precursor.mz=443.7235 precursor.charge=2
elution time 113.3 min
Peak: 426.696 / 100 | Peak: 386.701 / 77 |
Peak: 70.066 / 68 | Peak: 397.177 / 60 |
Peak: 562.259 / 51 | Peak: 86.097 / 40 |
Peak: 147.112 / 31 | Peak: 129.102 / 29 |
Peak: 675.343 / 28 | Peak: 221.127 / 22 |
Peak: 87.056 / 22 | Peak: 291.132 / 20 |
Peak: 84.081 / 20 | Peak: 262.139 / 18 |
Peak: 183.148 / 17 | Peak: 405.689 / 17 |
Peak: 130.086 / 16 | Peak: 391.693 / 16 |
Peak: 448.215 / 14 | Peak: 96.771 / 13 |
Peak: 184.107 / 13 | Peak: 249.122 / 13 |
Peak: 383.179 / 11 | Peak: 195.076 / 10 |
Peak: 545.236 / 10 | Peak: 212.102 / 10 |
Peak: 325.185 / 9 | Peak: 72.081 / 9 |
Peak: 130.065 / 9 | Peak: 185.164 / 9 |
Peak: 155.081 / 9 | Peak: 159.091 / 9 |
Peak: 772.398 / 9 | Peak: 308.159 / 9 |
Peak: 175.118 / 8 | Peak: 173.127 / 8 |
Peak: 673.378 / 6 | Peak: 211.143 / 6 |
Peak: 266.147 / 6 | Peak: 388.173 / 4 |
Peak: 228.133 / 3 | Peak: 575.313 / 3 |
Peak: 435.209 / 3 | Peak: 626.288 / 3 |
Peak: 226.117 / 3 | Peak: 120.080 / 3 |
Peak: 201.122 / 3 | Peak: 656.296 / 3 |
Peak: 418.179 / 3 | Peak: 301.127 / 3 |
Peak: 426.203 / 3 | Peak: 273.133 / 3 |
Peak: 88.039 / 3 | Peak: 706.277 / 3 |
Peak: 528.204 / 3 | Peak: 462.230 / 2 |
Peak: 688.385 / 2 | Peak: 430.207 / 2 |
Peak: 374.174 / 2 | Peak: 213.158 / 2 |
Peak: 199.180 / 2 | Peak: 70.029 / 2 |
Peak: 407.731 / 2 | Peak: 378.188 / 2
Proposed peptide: NPLNWDK
Certainty: almost certain
Mods: none | Precursor mass error: -2.3 ppm | Share of listed intensity explained: 58% | Bond coverage: 6 of 6 | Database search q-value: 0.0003 | Order taken from the database: none
Assigned peaks:
386.70,y6^2
70.07,P immonium
562.26,y4
86.10,L/I immonium
147.11,y1
129.10,y1-18
675.34,y5
87.06,a1
84.08,K-17 immonium
262.14,y2
183.15,internal PL-28
130.09,y1-17
448.22,y3
184.11,a2
195.08,b2-17
545.24,y4-17
212.10,b2
325.19,b3
159.09,W immonium
772.40,y6
308.16,b3-17
211.14,internal PL
228.13,internal LN
435.21,precursor-17^2
626.29,internal PLNWD
301.13,internal NW
273.13,internal NW-28
88.04,D immonium
430.21,y3-18
378.19,y6-17^2

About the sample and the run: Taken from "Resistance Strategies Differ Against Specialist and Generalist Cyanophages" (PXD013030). The sample: organism: Synechococcus; treatment: cyanophage infection. Digestion was done with trypsin. Instrument: Q Exactive; fragmentation: HCD.